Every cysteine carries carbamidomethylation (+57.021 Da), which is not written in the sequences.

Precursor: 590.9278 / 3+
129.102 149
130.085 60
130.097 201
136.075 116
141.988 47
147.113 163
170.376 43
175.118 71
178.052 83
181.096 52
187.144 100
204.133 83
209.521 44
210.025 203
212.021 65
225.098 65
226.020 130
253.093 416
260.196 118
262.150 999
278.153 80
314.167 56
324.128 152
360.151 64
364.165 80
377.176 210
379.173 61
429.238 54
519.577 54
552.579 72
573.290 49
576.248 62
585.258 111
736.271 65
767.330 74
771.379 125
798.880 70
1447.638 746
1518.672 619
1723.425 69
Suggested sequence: DHAPDRPFVCPDCGK - 99%
Chemical formula: C74H111N23O24S2 | Precursor error: +0.1 ppm | Bond coverage: 7 of 14 | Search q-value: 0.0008 | Precursor neutral mass: 1769.762 Da | Residues the ladder does not order: D1-H2, P4-V9, P11-D12
What each peak is:
129.102 → y1-H2O
130.085 → y1-NH3
147.113 → y1
204.133 → y2
225.098 → a2
253.093 → b2
324.128 → b3
364.165 → y3
576.248 → y5
585.258 → p-NH3³⁺
736.271 → y6
1447.638 → y12
1518.672 → y13

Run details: Enzyme used for proteolysis: trypsin. Spectra were acquired on Q Exactive Plus.